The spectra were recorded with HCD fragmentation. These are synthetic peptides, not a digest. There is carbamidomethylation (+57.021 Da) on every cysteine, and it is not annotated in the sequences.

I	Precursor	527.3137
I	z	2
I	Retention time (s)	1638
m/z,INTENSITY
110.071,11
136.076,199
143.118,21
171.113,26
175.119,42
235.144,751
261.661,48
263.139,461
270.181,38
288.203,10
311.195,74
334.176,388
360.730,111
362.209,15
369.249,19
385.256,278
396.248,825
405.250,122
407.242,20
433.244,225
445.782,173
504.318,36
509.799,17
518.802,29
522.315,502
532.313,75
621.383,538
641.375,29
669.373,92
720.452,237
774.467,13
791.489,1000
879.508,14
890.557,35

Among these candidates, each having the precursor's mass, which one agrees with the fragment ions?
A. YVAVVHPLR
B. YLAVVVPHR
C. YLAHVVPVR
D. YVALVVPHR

Option A: YVAVVHPLR.

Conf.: very high
Matched peaks: imm. H = 110.071 | imm. Y = 136.076 | internal VA-CO = 143.118 | internal VA = 171.113 | y1 = 175.119 | a2 = 235.144 | y4++ = 261.661 | b2 = 263.139 | internal VAV = 270.181 | y2 = 288.203 | y5++ = 311.195 | b3 = 334.176 | y6++ = 360.730 | internal VAVV = 369.249 | y3 = 385.256 | y7++ = 396.248 | a4 = 405.250 | internal AVVH = 407.242 | b4 = 433.244 | y8++ = 445.782 | a5 = 504.318 | prec-NH3++ = 518.802 | y4 = 522.315 | b5 = 532.313 | y5 = 621.383 | a6 = 641.375 | b6 = 669.373 | y6 = 720.452 | y7-NH3 = 774.467 | y7 = 791.489 | b8 = 879.508 | y8 = 890.557